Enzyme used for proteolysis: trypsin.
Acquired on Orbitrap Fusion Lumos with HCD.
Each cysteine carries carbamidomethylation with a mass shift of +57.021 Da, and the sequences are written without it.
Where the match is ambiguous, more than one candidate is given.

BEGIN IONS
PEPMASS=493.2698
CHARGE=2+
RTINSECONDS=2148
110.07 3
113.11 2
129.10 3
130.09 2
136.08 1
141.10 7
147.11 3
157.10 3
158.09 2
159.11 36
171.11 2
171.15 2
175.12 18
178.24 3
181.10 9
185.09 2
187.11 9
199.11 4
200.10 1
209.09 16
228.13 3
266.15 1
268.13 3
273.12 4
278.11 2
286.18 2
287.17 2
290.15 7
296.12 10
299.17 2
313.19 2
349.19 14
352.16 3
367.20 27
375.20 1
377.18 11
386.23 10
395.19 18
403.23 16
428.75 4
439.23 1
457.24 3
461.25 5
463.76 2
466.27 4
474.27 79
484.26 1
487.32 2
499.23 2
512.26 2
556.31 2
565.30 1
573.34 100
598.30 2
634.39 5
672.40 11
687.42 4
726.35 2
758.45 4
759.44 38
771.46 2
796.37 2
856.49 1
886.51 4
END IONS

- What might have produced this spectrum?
  #1 EPSVVALDR - 0.99

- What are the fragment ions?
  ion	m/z
y5	573.34
y4	474.27
y7	759.44
internal-SV-CO	159.11
y1	175.12
b4-H2O	395.19
b2-H2O	209.09
y3	403.23
y6	672.40
b3-H2O	296.12
internal-SV	187.11
y2	290.15
y2-NH3	273.12
y8++	428.75
a2	199.11
y4-NH3	457.24
y5-NH3	556.31
internal-VA	171.11
y5++	287.17
y1-NH3	158.09
internal-SVV	286.18
internal-PS	185.09
precursor-H2O++	484.26
y8	856.49
b6-H2O	565.30
Looks chimeric with: VGAALLTAGGR/2 at m/z 493.29, with b2 157.10, b3 228.13, b4 299.17, y5 461.25, y7 687.42, y8 758.45, y10 886.51